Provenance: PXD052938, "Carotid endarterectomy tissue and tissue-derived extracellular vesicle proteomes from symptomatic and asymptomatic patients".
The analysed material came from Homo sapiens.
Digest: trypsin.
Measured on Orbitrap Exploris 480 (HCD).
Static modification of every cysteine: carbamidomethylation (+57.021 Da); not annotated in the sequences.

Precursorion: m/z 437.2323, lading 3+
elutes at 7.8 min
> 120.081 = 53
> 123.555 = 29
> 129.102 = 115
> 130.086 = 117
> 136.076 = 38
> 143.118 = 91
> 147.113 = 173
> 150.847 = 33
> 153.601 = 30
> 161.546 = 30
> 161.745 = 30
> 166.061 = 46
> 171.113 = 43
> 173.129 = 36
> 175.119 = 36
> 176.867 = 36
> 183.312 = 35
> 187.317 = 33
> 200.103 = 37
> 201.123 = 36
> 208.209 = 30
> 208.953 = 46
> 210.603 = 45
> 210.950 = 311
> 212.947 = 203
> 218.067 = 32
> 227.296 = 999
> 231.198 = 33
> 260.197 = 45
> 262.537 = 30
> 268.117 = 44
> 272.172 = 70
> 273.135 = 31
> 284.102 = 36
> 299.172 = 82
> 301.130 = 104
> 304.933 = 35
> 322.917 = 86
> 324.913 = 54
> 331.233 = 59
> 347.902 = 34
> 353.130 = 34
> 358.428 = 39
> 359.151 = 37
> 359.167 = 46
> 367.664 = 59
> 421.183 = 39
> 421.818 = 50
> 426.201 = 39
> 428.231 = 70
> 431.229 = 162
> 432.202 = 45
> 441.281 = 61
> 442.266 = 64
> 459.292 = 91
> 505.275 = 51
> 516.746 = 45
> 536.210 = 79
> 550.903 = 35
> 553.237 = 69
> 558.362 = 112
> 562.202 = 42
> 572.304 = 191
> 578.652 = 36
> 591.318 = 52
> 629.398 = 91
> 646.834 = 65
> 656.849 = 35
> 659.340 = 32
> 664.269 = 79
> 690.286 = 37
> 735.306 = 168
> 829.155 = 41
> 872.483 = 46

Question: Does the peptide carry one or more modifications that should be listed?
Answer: No, none to report.

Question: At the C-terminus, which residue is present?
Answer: That is lysine (K).

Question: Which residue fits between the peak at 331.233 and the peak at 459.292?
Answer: Here the gap is 128.059, a match for glutamine (Q) with its residue mass of 128.059.

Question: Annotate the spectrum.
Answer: y1+ (147.113); y2+ (260.197); y3+ (331.233); y4+ (459.292); y5+ (558.362); y6+ (629.398); y8+ (872.483); y9++ (505.275); y11++ (591.318); b2+ (200.103); b5+ (553.237); b8++ (426.201); y1-H2O+ (129.102); y1-NH3+ (130.086); y4-H2O+ (441.281); y4-NH3+ (442.266); y8-NH3++ (428.231); b4-NH3+ (421.183); b4-H2O++ (210.603); b5-NH3+ (536.210); b5-H2O++ (268.117); b6-NH3+ (664.269); b7-NH3+ (735.306); b7-H2O++ (367.664); b10-H2O++ (516.746); precursor-H2O+++ (431.229); int. QAV (299.172)

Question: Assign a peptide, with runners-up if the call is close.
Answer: QATHDQAVQALK - 99%

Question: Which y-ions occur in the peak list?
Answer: y1, y2, y3, y4, y5, y6, y8, y9 and y11.

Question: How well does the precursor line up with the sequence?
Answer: The theoretical m/z is 437.2335, which gives an error of -2.7 ppm.